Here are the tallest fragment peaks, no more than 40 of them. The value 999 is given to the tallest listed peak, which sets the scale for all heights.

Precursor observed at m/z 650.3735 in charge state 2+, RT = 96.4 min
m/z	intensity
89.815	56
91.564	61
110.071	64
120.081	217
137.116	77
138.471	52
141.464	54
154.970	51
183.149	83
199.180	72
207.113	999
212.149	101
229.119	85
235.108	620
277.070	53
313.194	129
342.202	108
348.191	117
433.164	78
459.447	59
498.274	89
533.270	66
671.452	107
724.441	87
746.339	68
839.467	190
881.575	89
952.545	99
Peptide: SFLLDLLNATGK(+8.01), probability 99%
Modifications: a heavy SILAC label on K12 | Formula: C53[13C]6H98N12[15N]2O18 | Mass error: -0.1 ppm | Bonds covered: 7 of 11 | Protein match: ATP-dependent RNA helicase DDX3X (DDX3X, O00571) | Measured neutral mass: 1298.732 Da
Explained peaks:
89.815	56	unassigned
91.564	61	unassigned
110.071	64	unassigned
120.081	217	imm(F)
137.116	77	y1-H2O+
138.471	52	unassigned
141.464	54	unassigned
154.970	51	unassigned
183.149	83	unassigned
199.180	72	unassigned
207.113	999	a2+
212.149	101	y2+
229.119	85	int LD
235.108	620	b2+
277.070	53	unassigned
313.194	129	y3+
342.202	108	int LLD
348.191	117	b3+
433.164	78	unassigned
459.447	59	unassigned
498.274	89	y5+
533.270	66	unassigned
671.452	107	unassigned
724.441	87	y7+
746.339	68	unassigned
839.467	190	y8+
881.575	89	unassigned
952.545	99	y9+

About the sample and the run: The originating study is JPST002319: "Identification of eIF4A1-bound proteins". Organism of origin: Homo sapiens. Recorded for this sample: strain: HEK293; material: cells; extract: streptavidin pulldown; silac mix: light naive cells vs heavy SBP-tagged eIF4A1-expressing cells. Cleavage enzyme: trypsin. MS instrument: Q Exactive.